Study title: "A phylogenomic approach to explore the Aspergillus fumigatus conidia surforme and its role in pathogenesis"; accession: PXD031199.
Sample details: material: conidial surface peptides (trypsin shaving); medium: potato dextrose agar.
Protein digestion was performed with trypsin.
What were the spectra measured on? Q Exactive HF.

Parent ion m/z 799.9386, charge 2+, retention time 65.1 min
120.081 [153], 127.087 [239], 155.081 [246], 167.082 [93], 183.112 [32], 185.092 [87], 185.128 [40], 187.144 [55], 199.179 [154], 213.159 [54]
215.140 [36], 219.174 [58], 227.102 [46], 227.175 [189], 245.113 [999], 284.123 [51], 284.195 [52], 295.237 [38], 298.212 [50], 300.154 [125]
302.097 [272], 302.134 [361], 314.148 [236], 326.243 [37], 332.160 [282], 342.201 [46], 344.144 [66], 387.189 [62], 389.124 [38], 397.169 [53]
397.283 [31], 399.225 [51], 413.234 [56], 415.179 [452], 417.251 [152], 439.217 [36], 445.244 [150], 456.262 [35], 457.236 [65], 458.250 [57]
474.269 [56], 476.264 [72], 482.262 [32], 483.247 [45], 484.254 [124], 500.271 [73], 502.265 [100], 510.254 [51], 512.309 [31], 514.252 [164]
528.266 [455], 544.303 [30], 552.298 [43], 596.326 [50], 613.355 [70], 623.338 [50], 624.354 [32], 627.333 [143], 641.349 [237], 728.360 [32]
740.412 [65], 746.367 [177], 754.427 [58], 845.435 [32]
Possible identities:
1. ILIDDAIVPSFLGPE (90%)
Modifications: none; Molecular formula: C75H119N15O23; Calculated monoisotopic mass: 1597.8603 Da; Error: +1.5 ppm; Cleavages seen: 6 of 14; Termini: one end was not made by the enzyme
Fragment matches:
120.081 [153] Imm-F, 127.087 [239] ?, 155.081 [246] ?, 167.082 [93] ?, 183.112 [32] ?, 185.092 [87] ?, 185.128 [40] ?, 187.144 [55] ?, 199.179 [154] a(2), 213.159 [54] ?
215.140 [36] ?, 219.174 [58] ?, 227.102 [46] y(2)-H2O, 227.175 [189] b(2), 245.113 [999] y(2), 284.123 [51] y(3)-H2O, 284.195 [52] internal AIV, 295.237 [38] ?, 298.212 [50] ?, 300.154 [125] internal DAI
302.097 [272] internal DDA, 302.134 [361] y(3), 314.148 [236] internal PSF-H2O, 326.243 [37] ?, 332.160 [282] internal PSF, 342.201 [46] internal LID, 344.144 [66] internal IDD, 387.189 [62] ?, 389.124 [38] ?, 397.169 [53] ?
397.283 [31] ?, 399.225 [51] internal DAIV, 413.234 [56] ?, 415.179 [452] internal IDDA, 417.251 [152] ?, 439.217 [36] ?, 445.244 [150] internal PSFL, 456.262 [35] ?, 457.236 [65] ?, 458.250 [57] ?
474.269 [56] ?, 476.264 [72] ?, 482.262 [32] ?, 483.247 [45] ?, 484.254 [124] ?, 500.271 [73] ?, 502.265 [100] internal PSFLG, 510.254 [51] ?, 512.309 [31] ?, 514.252 [164] ?
528.266 [455] ?, 544.303 [30] ?, 552.298 [43] b(5)-H2O, 596.326 [50] ?, 613.355 [70] a(6), 623.338 [50] b(6)-H2O, 624.354 [32] ?, 627.333 [143] ?, 641.349 [237] b(6), 728.360 [32] y(7)-H2O
740.412 [65] ?, 746.367 [177] y(7), 754.427 [58] b(7), 845.435 [32] y(8)